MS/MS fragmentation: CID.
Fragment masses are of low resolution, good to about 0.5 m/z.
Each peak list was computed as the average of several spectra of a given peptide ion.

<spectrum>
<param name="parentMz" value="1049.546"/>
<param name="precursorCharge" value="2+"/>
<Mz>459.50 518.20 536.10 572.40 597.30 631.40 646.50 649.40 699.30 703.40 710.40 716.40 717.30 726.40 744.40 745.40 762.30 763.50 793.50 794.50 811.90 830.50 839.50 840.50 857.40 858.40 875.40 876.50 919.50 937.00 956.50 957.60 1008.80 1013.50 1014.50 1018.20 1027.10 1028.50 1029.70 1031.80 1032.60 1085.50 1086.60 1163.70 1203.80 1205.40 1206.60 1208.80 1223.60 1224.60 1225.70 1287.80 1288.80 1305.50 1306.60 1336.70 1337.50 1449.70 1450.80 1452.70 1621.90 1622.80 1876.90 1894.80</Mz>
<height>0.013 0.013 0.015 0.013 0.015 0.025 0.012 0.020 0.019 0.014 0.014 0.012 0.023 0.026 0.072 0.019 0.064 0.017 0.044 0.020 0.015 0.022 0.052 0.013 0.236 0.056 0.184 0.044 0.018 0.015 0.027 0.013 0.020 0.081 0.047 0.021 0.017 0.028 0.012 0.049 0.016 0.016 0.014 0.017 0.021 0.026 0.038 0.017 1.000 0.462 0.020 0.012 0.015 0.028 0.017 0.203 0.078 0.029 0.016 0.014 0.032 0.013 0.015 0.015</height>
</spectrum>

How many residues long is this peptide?
19 residues in total.

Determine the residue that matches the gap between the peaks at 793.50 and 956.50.
Spacing 163.00 -> tyrosine (Y), residue mass 163.06.

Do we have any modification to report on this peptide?
Modifications to report: none.

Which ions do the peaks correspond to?
| m/z | ion |
|---|---|
| 1223.60 | y11 |
| 1224.60 | y11+i |
| 857.40 | b8-H2O |
| 1336.70 | y12 |
| 875.40 | b8 |
| 1013.50 | y9 |
| 1337.50 | y12+i |
| 744.40 | b7-H2O |
| 762.30 | b7 |
| 1014.50 | y9+i |
| 793.50 | y7 |
| 876.50 | b8+i |
| 1206.60 | y11-NH3 |
| 1621.90 | y15 |
| 1449.70 | y13 |
| 1305.50 | b12 |
| 956.50 | y8 |
| 631.40 | b6-H2O |
| 794.50 | y7+i |
| 745.40 | b7-H2O+i |
| 1306.60 | b12+i |
| 1450.80 | y13+i |
| 1452.70 | b13 |
| 1622.80 | y15+i |
| 957.60 | y8+i |

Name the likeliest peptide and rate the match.
LFTDGDIIPLGYFQNSLGK
Confidence in the match: almost certain

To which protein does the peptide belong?
Ferrochelatase, mitochondrial (hem15, O59786), residues 95 to 113.

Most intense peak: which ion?
m/z 1223.60 is y11: the last 11 residues (PLGYFQNSLGK), charge 1+.